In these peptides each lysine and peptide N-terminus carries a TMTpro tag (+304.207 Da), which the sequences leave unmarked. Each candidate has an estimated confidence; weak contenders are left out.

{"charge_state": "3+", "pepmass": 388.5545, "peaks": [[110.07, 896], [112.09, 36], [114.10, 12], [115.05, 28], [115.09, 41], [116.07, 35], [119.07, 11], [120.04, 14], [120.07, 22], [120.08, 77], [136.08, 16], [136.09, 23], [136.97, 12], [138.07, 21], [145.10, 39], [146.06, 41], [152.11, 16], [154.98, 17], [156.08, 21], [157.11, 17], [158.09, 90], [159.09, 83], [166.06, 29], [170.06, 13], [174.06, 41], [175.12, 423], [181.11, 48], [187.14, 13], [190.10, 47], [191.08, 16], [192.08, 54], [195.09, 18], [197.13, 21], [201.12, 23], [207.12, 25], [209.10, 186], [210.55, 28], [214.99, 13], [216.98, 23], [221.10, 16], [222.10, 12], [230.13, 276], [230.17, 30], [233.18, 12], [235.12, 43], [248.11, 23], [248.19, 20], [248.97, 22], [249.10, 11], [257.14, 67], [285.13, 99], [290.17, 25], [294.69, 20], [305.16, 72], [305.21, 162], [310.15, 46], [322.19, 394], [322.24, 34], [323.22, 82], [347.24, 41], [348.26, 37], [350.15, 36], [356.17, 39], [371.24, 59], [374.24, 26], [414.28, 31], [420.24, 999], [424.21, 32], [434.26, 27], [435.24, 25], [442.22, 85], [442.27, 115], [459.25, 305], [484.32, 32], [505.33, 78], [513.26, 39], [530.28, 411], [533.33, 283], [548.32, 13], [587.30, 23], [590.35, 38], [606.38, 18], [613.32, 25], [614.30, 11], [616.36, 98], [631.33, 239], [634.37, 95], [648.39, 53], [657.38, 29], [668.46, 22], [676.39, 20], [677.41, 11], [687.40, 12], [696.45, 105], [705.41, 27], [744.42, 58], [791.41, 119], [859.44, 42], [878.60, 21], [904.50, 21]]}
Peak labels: imm. H = 110.07 | imm. R-NH3 = 112.09 | imm. F = 120.08 | y1-H2O = 157.11 | y1-NH3 = 158.09 | y1 = 175.12 | AH-CO internal = 181.11 | AH internal = 209.10 | y3^2 = 230.13 | HF-CO internal = 257.14 | HF internal = 285.13 | y2-NH3 = 305.16 | cleaved tag = 305.21 | TAH internal = 310.15 | y2 = 322.19 | AHF internal = 356.17 | b1 = 420.24 | y3-NH3 = 442.22 | y3 = 459.25 | a2 = 505.33 | y4-NH3 = 513.26 | y4 = 530.28 | b2 = 533.33 | a3 = 606.38 | y5-H2O = 613.32 | y5-NH3 = 614.30 | b3-H2O = 616.36 | y5 = 631.33 | b3 = 634.37 | a4 = 677.41 | b4-H2O = 687.40 | b4 = 705.41 | y6 = 744.42
Call: DLTAHFR (prob. 0.99)
PTMs: only the fixed ones
Precursor mass error: -0.2 ppm
Backbone bonds with an ion: 6 of 6
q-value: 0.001
Source protein: Caspase-7 (CASP7, P55210)
Position in protein: 161-167

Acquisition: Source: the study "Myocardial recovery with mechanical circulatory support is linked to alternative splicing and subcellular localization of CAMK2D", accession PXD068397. The material is from Homo sapiens. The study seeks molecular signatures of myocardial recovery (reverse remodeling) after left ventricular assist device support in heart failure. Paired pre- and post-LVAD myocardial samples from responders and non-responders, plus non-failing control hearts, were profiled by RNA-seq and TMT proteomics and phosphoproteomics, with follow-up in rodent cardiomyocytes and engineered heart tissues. Cleaved with trypsin. MS instrument: Q Exactive HF-X. Charge deconvolution was applied to those fragments whose charge was readable.